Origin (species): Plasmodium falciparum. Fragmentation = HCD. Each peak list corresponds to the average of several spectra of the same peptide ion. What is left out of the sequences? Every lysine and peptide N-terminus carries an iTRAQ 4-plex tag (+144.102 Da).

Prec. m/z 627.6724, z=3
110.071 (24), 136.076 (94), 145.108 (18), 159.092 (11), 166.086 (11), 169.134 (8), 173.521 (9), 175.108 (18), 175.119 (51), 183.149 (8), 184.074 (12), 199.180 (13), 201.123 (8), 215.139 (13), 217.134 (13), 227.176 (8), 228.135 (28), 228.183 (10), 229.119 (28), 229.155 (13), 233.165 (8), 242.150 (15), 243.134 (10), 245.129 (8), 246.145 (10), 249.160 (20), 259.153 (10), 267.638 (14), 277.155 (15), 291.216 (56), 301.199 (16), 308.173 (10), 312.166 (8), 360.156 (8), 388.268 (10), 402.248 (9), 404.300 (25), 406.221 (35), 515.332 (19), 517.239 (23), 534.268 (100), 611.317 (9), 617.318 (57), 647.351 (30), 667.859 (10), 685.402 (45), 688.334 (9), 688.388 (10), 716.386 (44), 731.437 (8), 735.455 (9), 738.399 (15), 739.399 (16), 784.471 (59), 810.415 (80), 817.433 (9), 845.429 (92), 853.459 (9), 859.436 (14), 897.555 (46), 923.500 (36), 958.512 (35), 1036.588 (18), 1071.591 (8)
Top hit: NFPNVEIIYIPFDR
Conf.: firm, 99%
Mods: only the fixed ones | Molecular formula: C87[13C]3H133N20[15N]O23 | Monoisotopic mass: 1879.9954 Da | Cleavages seen: 10 of 13
Ion assignments:
110.071 24 ?
136.076 94 immonium Y
145.108 18 cleaved tag
159.092 11 ?
166.086 11 ?
169.134 8 ?
173.521 9 ?
175.108 18 ?
175.119 51 y1
183.149 8 ?
184.074 12 ?
199.180 13 internal II-CO
201.123 8 internal VE-CO
215.139 13 internal EI-CO
217.134 13 internal FP-CO
227.176 8 internal II
228.135 28 ?
228.183 10 ?
229.119 28 internal VE
229.155 13 ?
233.165 8 ?
242.150 15 ?
243.134 10 internal EI
245.129 8 internal FP
246.145 10 ?
249.160 20 internal IY-CO
259.153 10 b1
267.638 14 y4²⁺
277.155 15 internal IY
291.216 56 ?
301.199 16 ?
308.173 10 ?
312.166 8 ?
360.156 8 internal PFD
388.268 10 ?
402.248 9 ?
404.300 25 ?
406.221 35 b2
515.332 19 ?
517.239 23 y4-NH3
534.268 100 y4
611.317 9 ?
617.318 57 b4
647.351 30 y5
667.859 10 ?
685.402 45 ?
688.334 9 ?
688.388 10 a5
716.386 44 b5
731.437 8 ?
735.455 9 ?
738.399 15 y12²⁺
739.399 16 ?
784.471 59 ?
810.415 80 y6
817.433 9 a6
845.429 92 b6
853.459 9 ?
859.436 14 ?
897.555 46 ?
923.500 36 y7
958.512 35 b7
1036.588 18 y8
1071.591 8 b8